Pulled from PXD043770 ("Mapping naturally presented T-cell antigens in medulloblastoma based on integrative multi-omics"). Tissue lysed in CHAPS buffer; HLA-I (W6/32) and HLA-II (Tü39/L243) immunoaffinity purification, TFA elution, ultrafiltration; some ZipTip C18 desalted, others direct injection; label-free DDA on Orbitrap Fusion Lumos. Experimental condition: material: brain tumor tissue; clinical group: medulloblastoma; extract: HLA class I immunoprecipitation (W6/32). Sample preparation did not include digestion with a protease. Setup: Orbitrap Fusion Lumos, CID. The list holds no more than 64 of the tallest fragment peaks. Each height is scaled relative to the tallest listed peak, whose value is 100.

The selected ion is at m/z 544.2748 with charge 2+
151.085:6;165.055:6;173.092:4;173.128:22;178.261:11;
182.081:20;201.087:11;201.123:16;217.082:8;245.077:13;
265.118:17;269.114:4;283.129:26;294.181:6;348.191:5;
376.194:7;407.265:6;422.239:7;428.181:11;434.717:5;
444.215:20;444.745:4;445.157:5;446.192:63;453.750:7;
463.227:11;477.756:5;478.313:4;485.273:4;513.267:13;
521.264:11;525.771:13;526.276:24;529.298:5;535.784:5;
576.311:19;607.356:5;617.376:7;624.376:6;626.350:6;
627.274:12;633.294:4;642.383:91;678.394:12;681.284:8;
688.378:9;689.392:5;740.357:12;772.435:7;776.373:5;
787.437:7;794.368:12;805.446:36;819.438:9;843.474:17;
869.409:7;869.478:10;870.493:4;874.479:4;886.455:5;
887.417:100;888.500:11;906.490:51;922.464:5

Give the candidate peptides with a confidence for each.
TVFLRSDSY
Confidence: 0.99

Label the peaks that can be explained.
887.417 [y7]; 173.128 [a2]; 444.215 [y7²⁺]; 182.081 [y1]; 201.123 [b2]; 740.357 [y6]; 627.274 [y5]; 819.438 [b7]; 617.376 [b5]; 869.409 [y7-H2O]; 348.191 [b3]; 269.114 [y2]

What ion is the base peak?
Peak m/z 887.417 -> y7: the last 7 residues (FLRSDSY), charge 1+.